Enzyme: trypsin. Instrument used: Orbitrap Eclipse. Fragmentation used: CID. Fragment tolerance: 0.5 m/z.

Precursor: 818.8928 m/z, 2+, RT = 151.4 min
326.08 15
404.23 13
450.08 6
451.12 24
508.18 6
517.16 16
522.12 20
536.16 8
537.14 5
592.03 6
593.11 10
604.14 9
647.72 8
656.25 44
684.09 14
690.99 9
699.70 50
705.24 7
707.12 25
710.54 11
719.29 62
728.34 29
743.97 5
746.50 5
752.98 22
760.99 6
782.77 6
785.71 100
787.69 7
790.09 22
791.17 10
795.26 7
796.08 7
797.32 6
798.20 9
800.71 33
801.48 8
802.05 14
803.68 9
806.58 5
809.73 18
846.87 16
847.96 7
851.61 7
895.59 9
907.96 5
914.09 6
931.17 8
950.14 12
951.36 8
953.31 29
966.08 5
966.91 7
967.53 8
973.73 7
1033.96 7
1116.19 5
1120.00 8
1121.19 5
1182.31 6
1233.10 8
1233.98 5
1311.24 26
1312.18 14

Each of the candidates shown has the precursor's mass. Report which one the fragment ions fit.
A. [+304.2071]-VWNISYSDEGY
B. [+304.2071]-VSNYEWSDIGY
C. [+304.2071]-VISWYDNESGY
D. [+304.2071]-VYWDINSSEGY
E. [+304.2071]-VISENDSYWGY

C, [+304.2071]-VISWYDNESGY.

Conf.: 99%
Fragment annotation:
ion	m/z
y3	326.08
b1	404.23
b2	517.16
b3	604.14
y6	684.09
b4	790.09
b4 M+1	791.17
precursor-H2O^2	809.73
y7	846.87
y7 M+1	847.96
b5	953.31
y9	1120.00
y9 M+1	1121.19
b7	1182.31
y10	1233.10
y10 M+1	1233.98
b8	1311.24
b8 M+1	1312.18